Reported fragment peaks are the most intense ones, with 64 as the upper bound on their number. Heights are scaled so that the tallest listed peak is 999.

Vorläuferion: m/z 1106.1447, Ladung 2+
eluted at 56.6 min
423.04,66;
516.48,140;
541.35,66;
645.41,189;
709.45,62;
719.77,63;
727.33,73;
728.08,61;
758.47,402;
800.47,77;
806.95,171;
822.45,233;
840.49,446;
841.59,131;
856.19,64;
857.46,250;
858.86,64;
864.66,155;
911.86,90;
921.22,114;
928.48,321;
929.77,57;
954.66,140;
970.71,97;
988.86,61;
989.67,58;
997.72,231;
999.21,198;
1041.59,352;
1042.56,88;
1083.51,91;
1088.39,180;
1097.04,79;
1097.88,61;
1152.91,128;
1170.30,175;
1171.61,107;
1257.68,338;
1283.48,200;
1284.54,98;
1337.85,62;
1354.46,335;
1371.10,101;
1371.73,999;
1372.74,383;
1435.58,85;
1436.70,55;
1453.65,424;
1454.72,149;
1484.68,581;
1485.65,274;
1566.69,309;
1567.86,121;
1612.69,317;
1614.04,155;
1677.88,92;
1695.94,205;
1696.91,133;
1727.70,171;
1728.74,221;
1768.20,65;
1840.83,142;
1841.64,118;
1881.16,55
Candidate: ITGVIDKINSEIAVLEANIAK
Match confidence: 0.90
Close rivals: -
PTMs: none; Elemental formula: C98H171N25O32; Calculated mass: 2210.2522 Da; Backbone bonds with an ion: 16 of 20; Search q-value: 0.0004; Stretches of unproven order: I1-T2, S10-E11, A17-N18, A20-K21
Peak assignments:
423.04,66 <unassigned>;
516.48,140 <y5>;
541.35,66 <unassigned>;
645.41,189 <y6>;
709.45,62 <b7-H2O>;
719.77,63 <unassigned>;
727.33,73 <b7>;
728.08,61 <unassigned>;
758.47,402 <y7>;
800.47,77 <unassigned>;
806.95,171 <y15^2>;
822.45,233 <b8-H2O>;
840.49,446 <b8>;
841.59,131 <b8 13C>;
856.19,64 <unassigned>;
857.46,250 <y8>;
858.86,64 <unassigned>;
864.66,155 <y16^2>;
911.86,90 <unassigned>;
921.22,114 <y17^2>;
928.48,321 <y9>;
929.77,57 <unassigned>;
954.66,140 <b9>;
970.71,97 <y18^2>;
988.86,61 <unassigned>;
989.67,58 <unassigned>;
997.72,231 <b19^2>;
999.21,198 <y19^2>;
1041.59,352 <y10>;
1042.56,88 <y10 13C>;
1083.51,91 <unassigned>;
1088.39,180 <unassigned>;
1097.04,79 <precursor-H2O^2>;
1097.88,61 <unassigned>;
1152.91,128 <unassigned>;
1170.30,175 <unassigned>;
1171.61,107 <unassigned>;
1257.68,338 <y12>;
1283.48,200 <b12>;
1284.54,98 <b12 13C>;
1337.85,62 <b13-NH3>;
1354.46,335 <b13>;
1371.10,101 <unassigned>;
1371.73,999 <y13>;
1372.74,383 <y13 13C>;
1435.58,85 <b14-H2O>;
1436.70,55 <unassigned>;
1453.65,424 <b14>;
1454.72,149 <b14 13C>;
1484.68,581 <y14>;
1485.65,274 <y14 13C>;
1566.69,309 <b15>;
1567.86,121 <b15 13C>;
1612.69,317 <y15>;
1614.04,155 <unassigned>;
1677.88,92 <b16-H2O>;
1695.94,205 <b16>;
1696.91,133 <b16 13C>;
1727.70,171 <y16>;
1728.74,221 <y16 13C>;
1768.20,65 <unassigned>;
1840.83,142 <y17>;
1841.64,118 <y17 13C>;
1881.16,55 <b18>

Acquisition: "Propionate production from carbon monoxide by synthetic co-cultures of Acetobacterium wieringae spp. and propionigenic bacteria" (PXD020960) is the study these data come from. The study's record names Acetobacterium wieringae and Anaerotignum neopropionicum DSM 3847. Recorded for this sample: strain: Acetobacterium wieringae strain JM + Anaerotignum neopropionicum DSM 3847; material: cell pellet; treatment: carbon monoxide with 20 mM acetate; medium: basal medium with 1 mM formate, 0.1 g/L yeast extract, 20 mM acetate, CO/N2/CO2 (50:30:20) headspace; time: day 15; extract: SDS lysate, in-gel trypsin digest; fraction: gel slice 1. Digestion was done with trypsin. Instrument used: LTQ Orbitrap. Fragmentation used: CID. The fragment scans are low resolution (about ±0.5 m/z).